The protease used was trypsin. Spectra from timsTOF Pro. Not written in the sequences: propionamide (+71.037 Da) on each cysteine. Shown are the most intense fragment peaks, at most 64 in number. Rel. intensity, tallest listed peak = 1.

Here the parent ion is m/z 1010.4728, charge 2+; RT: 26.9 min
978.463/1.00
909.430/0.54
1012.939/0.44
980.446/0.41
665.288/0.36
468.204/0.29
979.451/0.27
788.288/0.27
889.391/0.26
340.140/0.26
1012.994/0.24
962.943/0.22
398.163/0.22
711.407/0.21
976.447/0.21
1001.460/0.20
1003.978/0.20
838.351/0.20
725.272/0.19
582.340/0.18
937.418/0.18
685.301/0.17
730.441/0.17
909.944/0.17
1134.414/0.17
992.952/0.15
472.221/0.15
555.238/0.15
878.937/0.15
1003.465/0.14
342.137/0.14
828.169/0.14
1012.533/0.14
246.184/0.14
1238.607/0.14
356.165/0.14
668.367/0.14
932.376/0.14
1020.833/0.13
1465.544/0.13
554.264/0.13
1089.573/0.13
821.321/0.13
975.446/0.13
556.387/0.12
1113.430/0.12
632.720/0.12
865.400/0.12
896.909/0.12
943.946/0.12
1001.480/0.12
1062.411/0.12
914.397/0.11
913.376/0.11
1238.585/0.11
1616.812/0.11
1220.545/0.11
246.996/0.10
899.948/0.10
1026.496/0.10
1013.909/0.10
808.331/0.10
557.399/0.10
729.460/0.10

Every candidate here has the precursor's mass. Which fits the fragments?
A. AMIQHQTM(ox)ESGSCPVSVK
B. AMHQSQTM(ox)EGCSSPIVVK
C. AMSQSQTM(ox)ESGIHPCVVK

B.

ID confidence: firm
Annotated peaks: 246.184 y2 +VK, 729.460 y7, 1089.573 y10 +EGC, 909.430 y16^2, 340.140 b3 +AMH, 468.204 b4 +Q, 555.238 b5 +S, 1465.544 b13, 838.351 b15^2 +PI, 937.418 b17^2 +VV, 1616.812 y15-CH4SO, 665.288 b6-H2O, 913.376 b8-H2O, 1001.460 precursor-H2O^2